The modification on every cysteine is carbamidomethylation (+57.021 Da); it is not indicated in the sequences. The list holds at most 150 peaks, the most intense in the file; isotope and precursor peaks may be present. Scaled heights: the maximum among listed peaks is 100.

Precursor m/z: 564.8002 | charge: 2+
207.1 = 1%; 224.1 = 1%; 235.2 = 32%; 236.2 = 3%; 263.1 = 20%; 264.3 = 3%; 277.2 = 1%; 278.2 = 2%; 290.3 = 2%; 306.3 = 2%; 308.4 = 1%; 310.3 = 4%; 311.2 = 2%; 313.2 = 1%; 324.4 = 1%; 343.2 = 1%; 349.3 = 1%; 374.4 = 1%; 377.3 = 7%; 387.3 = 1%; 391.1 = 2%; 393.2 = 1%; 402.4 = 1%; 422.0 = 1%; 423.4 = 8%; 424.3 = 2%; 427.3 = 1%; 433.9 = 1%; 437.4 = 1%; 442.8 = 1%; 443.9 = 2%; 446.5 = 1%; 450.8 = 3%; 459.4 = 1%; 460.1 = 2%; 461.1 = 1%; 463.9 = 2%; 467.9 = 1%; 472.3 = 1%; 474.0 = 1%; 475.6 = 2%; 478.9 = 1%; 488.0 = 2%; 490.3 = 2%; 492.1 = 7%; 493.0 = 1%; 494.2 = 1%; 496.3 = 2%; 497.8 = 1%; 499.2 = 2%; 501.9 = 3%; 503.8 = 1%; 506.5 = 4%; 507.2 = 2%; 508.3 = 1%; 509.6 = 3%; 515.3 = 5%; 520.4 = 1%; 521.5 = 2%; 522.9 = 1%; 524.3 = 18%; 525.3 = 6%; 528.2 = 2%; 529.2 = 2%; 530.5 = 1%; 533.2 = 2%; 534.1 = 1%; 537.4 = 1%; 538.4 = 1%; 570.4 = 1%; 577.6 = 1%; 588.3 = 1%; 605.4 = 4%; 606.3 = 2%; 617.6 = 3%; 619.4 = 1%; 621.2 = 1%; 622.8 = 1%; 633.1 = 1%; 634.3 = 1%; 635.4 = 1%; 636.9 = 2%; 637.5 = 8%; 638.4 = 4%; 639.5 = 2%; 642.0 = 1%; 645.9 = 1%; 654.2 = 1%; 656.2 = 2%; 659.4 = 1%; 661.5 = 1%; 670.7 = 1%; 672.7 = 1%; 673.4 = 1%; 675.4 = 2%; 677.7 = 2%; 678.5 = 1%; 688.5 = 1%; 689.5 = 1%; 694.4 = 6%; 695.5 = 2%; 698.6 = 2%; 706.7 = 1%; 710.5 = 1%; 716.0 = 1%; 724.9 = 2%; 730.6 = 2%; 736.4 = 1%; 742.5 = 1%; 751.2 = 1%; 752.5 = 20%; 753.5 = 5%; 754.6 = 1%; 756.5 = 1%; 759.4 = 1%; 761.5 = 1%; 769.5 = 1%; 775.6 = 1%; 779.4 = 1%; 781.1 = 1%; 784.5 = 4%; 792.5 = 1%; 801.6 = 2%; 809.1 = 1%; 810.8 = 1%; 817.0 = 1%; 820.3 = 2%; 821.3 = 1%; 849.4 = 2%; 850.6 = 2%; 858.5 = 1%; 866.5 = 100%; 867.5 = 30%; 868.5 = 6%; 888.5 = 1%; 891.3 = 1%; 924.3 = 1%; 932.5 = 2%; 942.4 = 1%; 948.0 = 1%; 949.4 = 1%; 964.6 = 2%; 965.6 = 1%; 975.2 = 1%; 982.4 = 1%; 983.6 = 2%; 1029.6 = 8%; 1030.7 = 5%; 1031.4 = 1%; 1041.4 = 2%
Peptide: VYNDITLYK, 0.99
Calculated monoisotopic mass: 1127.5863 Da | Precursor error: -0.4 ppm | Intensity explained: 59% | Bond coverage: 7 of 8 | Precursor neutral mass: 1127.586 Da | Stretches of unproven order: Y8-K9
Ions assigned: 235.2 [a(2)], 263.1 [b(2) or y(4)++], 310.3 [y(2)], 377.3 [b(3)], 423.4 [y(3)], 424.3 [y(3) 13C], 515.3 [y(8)++], 524.3 [y(4)], 525.3 [y(4) 13C], 605.4 [b(5)], 606.3 [b(5) 13C], 637.5 [y(5)], 638.4 [y(5) 13C], 752.5 [y(6)], 753.5 [y(6) 13C], 801.6 [b(7)-H2O], 866.5 [y(7)], 867.5 [y(7) 13C], 964.6 [b(8)-H2O], 1029.6 [y(8)], 1030.7 [y(8) 13C]

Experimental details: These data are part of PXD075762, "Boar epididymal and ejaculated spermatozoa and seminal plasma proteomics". organism=Sus scrofa domesticus. Sample conditions: strain: Pietrain; material: ejaculated spermatozoa; health: mature fertile; fraction: gel band 17; extract: SDS extraction, SDS-PAGE in-gel tryptic digest. Proteolysis: trypsin. Which instrument and fragmentation? LTQ Orbitrap Velos and CID. Fragment m/z values are accurate only to about 0.5.